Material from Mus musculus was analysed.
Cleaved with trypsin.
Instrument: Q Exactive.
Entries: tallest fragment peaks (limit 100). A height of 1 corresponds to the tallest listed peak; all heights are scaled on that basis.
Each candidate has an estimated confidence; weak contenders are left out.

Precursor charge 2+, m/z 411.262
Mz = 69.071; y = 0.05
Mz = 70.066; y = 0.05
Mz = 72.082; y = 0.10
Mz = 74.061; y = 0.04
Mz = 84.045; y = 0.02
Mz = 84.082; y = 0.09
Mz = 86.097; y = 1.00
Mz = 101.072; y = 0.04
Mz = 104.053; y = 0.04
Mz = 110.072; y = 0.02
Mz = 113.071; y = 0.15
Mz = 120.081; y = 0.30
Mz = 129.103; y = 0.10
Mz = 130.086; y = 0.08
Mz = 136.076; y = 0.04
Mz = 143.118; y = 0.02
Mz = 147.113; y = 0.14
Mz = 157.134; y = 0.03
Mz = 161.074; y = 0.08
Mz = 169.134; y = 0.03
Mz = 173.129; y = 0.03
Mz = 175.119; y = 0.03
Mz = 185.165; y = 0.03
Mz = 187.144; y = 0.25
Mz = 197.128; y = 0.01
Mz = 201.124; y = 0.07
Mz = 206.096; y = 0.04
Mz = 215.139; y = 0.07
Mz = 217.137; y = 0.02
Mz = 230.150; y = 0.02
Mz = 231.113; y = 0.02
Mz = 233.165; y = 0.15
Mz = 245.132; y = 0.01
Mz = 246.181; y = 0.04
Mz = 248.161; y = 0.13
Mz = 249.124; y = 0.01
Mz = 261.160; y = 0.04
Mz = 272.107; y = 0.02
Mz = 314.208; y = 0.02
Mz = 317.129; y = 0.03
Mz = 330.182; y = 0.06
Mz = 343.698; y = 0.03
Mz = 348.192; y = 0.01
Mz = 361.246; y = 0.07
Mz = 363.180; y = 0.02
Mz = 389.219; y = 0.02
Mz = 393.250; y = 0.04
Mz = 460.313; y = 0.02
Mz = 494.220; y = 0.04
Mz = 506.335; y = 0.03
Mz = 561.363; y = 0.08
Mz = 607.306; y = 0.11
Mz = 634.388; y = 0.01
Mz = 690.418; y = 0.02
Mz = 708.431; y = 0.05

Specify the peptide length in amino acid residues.
Number of residues: 7.

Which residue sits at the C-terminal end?
K (lysine).

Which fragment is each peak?
147.113	y1
248.161	y2
361.246	y3
460.313	y4
561.363	y5
708.431	y6
261.160	b2
129.103	y1-H2O
130.086	y1-NH3
230.150	y2-H2O
690.418	y6-H2O
233.165	a2
173.129	internal TV-CO
187.144	internal IT-CO
197.128	internal IT-H2O
201.124	internal TV
215.139	internal IT
231.113	internal FT-H2O
249.124	internal FT
314.208	internal TVI
330.182	internal FTV-H2O
348.192	internal FTV
72.082	imm V
74.061	imm T
84.082	imm K-NH3
86.097	imm L/I
120.081	imm F

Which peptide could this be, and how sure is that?
IFTVITK
Reliability: 99%

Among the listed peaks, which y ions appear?
y1, y2, y3, y4, y5 and y6.

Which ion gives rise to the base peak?
What appears at m/z 86.097 is imm L/I, namely the immonium ion of leucine or isoleucine.